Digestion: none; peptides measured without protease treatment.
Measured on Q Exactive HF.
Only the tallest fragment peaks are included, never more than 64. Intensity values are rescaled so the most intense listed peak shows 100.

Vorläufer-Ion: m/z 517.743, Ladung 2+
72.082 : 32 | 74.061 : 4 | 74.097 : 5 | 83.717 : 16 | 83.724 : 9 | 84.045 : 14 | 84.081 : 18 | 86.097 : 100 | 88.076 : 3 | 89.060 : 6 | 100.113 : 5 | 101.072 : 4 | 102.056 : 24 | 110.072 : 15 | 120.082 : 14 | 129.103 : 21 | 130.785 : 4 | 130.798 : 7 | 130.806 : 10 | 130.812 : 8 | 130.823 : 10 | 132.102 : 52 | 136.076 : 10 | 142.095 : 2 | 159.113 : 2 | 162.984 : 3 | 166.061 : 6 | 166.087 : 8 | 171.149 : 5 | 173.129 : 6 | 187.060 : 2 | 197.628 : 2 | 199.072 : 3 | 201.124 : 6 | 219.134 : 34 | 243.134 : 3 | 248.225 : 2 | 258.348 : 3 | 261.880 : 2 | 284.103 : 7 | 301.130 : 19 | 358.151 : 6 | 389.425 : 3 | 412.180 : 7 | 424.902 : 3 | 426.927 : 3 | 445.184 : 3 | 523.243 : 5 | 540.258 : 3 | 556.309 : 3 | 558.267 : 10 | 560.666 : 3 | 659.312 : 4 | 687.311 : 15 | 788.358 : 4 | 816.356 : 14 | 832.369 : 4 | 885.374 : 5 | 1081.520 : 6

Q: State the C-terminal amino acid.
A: Leucine or isoleucine, i.e. L/I.

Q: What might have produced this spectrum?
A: YHGSLEESL
How sure: confident, 99%

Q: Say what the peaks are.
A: 84.045 is immonium E-18, 86.097 is immonium L/I, 102.056 is immonium E, 110.072 is immonium H, 132.102 is y1, 136.076 is immonium Y, 201.124 is y2-18, 219.134 is y2, 243.134 is internal-LE, 301.130 is b2, 358.151 is b3, 445.184 is b4, 540.258 is b5-18, 558.267 is b5, 659.312 is a6, 687.311 is b6, 788.358 is a7, 816.356 is b7, 885.374 is b8-18